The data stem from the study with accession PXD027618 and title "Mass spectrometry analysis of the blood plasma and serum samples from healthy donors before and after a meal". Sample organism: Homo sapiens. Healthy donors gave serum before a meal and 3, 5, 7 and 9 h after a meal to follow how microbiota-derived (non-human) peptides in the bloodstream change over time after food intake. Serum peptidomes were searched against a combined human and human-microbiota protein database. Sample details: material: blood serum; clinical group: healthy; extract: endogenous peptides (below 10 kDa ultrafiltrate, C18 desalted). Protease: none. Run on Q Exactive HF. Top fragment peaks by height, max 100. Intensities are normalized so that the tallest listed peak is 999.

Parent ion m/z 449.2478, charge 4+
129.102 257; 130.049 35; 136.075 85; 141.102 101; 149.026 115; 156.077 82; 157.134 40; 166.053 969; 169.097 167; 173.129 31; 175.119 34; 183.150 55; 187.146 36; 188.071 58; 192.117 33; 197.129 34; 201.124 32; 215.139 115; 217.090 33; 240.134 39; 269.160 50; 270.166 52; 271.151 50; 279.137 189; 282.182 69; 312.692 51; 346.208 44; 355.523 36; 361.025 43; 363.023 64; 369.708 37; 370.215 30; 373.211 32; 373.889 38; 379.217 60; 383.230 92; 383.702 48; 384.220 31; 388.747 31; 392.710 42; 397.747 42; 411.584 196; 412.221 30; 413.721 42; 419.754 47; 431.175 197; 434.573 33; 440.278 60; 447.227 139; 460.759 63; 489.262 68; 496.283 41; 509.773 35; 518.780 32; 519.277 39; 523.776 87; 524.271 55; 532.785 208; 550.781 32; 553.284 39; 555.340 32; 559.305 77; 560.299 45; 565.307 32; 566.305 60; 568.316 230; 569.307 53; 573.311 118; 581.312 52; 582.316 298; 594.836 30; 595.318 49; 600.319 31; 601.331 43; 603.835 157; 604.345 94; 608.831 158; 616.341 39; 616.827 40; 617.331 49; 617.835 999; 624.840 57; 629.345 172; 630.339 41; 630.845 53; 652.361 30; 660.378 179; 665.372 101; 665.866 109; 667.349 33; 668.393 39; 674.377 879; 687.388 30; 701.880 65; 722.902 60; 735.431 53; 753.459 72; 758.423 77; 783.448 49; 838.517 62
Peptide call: NRVGKVEHGSVALPAIM[+15.9949] - confident, 99%
Theoretical neutral mass: 1792.9618 Da
Mass error: +0.2 ppm
Matched intensity: 55%
Organism: Homo sapiens
Order not fixed by the main ion series: N1-R2, G4-K5, V6-E7
Peak annotations: 141.102 (internal-PA-CO); 166.053 (y1); 169.097 (internal-PA); 215.139 (y2-CH4SO); 271.151 (b2); 279.137 (y2); 282.182 (internal-ALP); 355.523 (b10+++); 370.215 (b3); 383.230 (y4-CH4SO); 412.221 (b12+++); 447.227 (y4); 460.759 (b8++); 489.262 (b9++); 523.776 (b10-H2O++); 524.271 (b10-NH3++); 532.785 (b10++); 555.340 (b5); 573.311 (b11-H2O++); 582.316 (b11++); 608.831 (b12-H2O++); 617.835 (b12++); 665.372 (b13-H2O++); 665.866 (b13-NH3++); 674.377 (b13++); 722.902 (b14++); 758.423 (b15++); 783.448 (b7)